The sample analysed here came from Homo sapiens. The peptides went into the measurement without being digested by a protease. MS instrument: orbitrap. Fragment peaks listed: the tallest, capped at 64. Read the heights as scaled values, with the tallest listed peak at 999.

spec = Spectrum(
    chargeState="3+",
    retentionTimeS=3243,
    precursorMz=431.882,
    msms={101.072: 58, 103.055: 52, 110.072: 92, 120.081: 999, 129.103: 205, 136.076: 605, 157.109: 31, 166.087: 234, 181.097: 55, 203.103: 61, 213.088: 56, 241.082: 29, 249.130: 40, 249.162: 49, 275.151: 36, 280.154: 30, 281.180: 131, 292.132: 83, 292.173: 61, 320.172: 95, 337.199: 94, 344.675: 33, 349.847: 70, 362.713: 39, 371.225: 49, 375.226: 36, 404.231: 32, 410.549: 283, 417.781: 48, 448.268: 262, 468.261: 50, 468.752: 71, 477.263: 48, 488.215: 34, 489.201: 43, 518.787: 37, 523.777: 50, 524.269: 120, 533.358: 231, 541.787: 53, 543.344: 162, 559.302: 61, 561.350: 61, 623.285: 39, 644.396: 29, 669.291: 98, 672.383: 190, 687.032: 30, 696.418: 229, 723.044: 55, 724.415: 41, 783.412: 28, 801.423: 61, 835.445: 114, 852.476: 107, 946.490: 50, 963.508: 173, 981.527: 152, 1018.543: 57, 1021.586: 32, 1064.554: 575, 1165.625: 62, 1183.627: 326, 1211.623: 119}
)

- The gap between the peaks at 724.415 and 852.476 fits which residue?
  With a residue mass of 128.059, glutamine (Q) matches the gap of 128.061.

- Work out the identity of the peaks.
  166.087 is y_1 +F; 320.172 is b_2 +RY; 448.268 is b_3 +K; 561.350 is b_4 +L; 281.180 is b_4++; 724.415 is b_5 +Y; 362.713 is b_5++; 852.476 is b_6 +Q; 981.527 is b_7 +E; 669.291 is y_5-CH4SO; 543.344 is b_4-H2O; 835.445 is b_6-NH3; 963.508 is b_7-H2O; 1064.554 is b_8-CH4SO; 533.358 is a_4; 696.418 is a_5; 410.549 is precursor-CH4SO+++; 292.132 is int YQ; 101.072 is Imm-Q; 120.081 is Imm-F; 136.076 is Imm-Y

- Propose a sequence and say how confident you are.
  RYKLYQEM[Oxidation]F - 99%